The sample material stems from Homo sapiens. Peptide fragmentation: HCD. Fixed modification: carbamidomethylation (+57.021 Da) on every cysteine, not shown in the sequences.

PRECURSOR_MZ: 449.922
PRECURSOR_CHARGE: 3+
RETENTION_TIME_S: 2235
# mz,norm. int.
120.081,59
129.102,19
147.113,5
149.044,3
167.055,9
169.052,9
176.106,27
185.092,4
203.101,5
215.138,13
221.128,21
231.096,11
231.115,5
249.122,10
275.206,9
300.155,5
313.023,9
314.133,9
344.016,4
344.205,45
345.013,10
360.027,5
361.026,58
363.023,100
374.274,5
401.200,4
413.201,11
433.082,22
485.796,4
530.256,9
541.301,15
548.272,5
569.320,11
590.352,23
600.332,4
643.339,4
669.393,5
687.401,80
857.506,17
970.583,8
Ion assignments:
- 687.401: y6
- 120.081: imm. F
- 344.205: y6++
- 590.352: y5
- 221.128: a2
- 129.102: y1-H2O
- 857.506: y8
- 231.096: internal TE
- 413.201: internal PSEV
- 249.122: b2
- 314.133: internal PSE
- 275.206: y2
- 530.256: b5-H2O
- 970.583: y9
- 374.274: y3
- 147.113: y1
- 231.115: b2-H2O
- 300.155: internal ELG
- 669.393: y6-H2O
- 548.272: b5
- 203.101: internal TE-CO
- 643.339: b6-H2O
- 401.200: internal TELG
- 485.796: y9++
- 185.092: internal PS
Match: FTELGLPSEVKK (0.99)
Monoisotopic mass: 1346.7446 Da
Observed mass: 1346.744 Da